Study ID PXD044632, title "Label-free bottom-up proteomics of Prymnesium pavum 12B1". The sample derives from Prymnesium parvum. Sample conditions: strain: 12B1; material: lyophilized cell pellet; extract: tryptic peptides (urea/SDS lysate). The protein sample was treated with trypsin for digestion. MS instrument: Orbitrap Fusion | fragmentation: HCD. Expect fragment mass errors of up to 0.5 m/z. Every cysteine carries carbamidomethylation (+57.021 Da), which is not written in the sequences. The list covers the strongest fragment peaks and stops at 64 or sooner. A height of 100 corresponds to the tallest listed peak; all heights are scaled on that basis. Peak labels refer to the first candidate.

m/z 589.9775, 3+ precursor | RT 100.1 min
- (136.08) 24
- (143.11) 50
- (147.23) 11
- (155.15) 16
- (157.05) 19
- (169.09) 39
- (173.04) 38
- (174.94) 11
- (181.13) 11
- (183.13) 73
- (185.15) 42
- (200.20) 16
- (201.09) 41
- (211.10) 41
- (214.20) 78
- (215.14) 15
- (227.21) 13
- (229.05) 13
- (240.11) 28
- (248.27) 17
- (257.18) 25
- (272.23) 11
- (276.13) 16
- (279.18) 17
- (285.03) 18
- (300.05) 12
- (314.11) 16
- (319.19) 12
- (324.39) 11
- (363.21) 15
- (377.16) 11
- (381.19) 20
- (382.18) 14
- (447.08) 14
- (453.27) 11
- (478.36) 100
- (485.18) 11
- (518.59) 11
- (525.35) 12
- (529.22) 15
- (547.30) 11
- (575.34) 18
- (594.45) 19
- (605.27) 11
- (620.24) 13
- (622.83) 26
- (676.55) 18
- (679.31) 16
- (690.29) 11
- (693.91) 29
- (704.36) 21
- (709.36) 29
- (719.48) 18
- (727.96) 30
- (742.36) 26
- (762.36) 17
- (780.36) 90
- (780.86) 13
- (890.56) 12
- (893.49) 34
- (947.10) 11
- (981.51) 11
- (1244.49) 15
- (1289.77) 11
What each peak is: 147.23 (y1); 248.27 (y2); 319.19 (y3); 594.45 (y5); 709.36 (y6); 780.36 (y7); 893.49 (y8); 1289.77 (y12); 693.91 (y13(2+)); 742.36 (y14(2+)); 143.11 (b2); 214.20 (b3); 285.03 (b4); 762.36 (b9); 257.18 (a4)
Top hit: AAAAPPPADLIADFQATK
Match probability: 99%
Mods: none
Explained intensity: 32%
From protein: V-type proton ATPase subunit D (AB1Y20_008742, A0AB34IR72)
Organism: Prymnesium parvum
Measured neutral mass: 1766.911 Da
Stretches of unproven order: P7-D9, F14-Q15